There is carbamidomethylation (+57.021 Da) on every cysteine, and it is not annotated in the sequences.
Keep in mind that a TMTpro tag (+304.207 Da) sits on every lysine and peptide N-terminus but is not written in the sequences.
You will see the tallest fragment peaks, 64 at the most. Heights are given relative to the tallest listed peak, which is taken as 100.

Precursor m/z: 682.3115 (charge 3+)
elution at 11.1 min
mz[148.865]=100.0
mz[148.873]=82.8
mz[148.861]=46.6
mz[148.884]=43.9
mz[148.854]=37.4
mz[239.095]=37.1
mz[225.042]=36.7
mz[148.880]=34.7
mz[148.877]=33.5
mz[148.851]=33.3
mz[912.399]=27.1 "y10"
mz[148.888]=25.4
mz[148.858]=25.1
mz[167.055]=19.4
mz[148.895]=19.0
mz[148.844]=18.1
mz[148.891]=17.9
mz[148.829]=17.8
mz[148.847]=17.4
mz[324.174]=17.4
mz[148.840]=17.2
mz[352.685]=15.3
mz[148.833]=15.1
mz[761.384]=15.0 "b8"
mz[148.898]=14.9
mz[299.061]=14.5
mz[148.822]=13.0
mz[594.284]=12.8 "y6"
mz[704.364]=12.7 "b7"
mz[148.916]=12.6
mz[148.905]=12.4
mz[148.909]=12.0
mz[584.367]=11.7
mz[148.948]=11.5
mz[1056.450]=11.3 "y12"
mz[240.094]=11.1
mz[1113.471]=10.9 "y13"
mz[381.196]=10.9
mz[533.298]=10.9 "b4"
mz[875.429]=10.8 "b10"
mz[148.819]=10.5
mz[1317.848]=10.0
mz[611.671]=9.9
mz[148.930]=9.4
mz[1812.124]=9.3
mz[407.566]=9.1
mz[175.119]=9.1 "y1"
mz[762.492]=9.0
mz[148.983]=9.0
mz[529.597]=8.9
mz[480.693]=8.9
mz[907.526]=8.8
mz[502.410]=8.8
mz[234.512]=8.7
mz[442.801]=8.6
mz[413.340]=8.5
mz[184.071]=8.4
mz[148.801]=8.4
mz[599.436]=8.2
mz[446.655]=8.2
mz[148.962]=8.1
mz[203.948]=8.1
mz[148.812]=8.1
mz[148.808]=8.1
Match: GGGGGGGGGGGGGSGSSSGSSTSR
Probability: 90%
Other possibilities: n/a
Mods: only the fixed ones
Chemical formula: C69[13C]7H126N28[15N]2O36
Theoretical neutral mass: 2043.9127 Da
Protein match: Phosphatidylinositol 4-kinase alpha (Pi4ka, E9Q3L2)
Observed mass: 2043.913 Da
Residues whose order the peaks leave open: G1-G4, G13-S14, G15-S18, G19-S23

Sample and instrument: Organism(s): Mus musculus. Experimental condition: material: chondrocytes; extract: total protein (unenriched); fraction: 01. The proteins were cleaved with trypsin. The measurements were made on Orbitrap Fusion Lumos.